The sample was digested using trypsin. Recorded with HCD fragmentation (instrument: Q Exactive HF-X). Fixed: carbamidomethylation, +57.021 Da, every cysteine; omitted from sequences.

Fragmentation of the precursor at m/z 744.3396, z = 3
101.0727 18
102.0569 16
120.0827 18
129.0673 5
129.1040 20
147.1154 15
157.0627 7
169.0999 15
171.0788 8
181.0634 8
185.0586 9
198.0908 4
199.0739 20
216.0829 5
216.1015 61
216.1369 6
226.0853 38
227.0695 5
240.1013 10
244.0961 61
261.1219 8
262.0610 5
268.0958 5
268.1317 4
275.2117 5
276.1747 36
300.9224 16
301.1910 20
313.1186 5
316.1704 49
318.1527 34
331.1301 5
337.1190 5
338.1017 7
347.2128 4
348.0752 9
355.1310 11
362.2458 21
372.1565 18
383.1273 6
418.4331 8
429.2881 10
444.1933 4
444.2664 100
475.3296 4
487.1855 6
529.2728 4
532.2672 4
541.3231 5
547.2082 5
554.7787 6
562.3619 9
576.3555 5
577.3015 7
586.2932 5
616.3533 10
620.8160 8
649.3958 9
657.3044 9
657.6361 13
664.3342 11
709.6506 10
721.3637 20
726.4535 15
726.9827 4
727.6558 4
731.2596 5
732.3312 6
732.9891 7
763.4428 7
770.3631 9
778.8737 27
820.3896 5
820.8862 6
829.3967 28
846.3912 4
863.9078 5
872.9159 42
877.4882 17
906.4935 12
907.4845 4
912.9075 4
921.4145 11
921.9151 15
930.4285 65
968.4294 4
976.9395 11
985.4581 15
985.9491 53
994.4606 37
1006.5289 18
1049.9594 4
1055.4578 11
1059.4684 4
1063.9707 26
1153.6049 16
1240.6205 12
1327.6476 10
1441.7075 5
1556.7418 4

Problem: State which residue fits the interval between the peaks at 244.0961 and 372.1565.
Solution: gap=128.0604; residue=glutamine (Q); residue mass=128.0586

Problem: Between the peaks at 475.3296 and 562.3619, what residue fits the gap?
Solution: Gap of 87.0323 observed, consistent with residue mass 87.0320 for serine (S).

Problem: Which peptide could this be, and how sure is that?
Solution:
1. NEQDSTDNSSFENNSSISKK	firm, 99%

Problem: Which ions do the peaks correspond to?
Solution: 101.0727 is Q immonium | 102.0569 is E immonium | 120.0827 is F immonium | 129.1040 is y(1)-H2O | 147.1154 is y(1) | 216.1015 is a(2) | 216.1369 is int(SK) | 226.0853 is b(2)-H2O | 227.0695 is b(2)-NH3 | 244.0961 is b(2) | 275.2117 is y(2) | 313.1186 is int(QDS-H2O) | 331.1301 is int(QDS) | 355.1310 is b(3)-NH3 | 362.2458 is y(3) | 372.1565 is b(3) | 475.3296 is y(4) | 487.1855 is b(4) | 562.3619 is y(5) | 577.3015 is y(10)++ | 620.8160 is y(11)++ | 649.3958 is y(6) | 664.3342 is y(12)++ | 721.3637 is y(13)++ | 763.4428 is y(7) | 770.3631 is y(14)-NH3++ | 778.8737 is y(14)++ | 820.3896 is y(15)-H2O++ | 820.8862 is y(15)-NH3++ | 829.3967 is y(15)++ | 863.9078 is y(16)-H2O++ | 872.9159 is y(16)++ | 877.4882 is y(8) | 921.4145 is y(17)-H2O++ | 921.9151 is y(17)-NH3++ | 930.4285 is y(17)++ | 985.4581 is y(18)-H2O++ | 985.9491 is y(18)-NH3++ | 994.4606 is y(18)++ | 1006.5289 is y(9) | 1153.6049 is y(10) | 1240.6205 is y(11) | 1441.7075 is y(13) | 1556.7418 is y(14)

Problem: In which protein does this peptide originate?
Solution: Chromosomal replication initiator protein DnaA (dnaA, A0AAW9K941, Carnobacterium maltaromaticum), residues 82 to 101.

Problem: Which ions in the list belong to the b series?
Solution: b2, b3 and b4.

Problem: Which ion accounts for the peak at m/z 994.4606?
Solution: The m/z 994.4606 peak is y(18)++, meaning the last 18 residues (QDSTDNSSFENNSSISKK), charge 2+.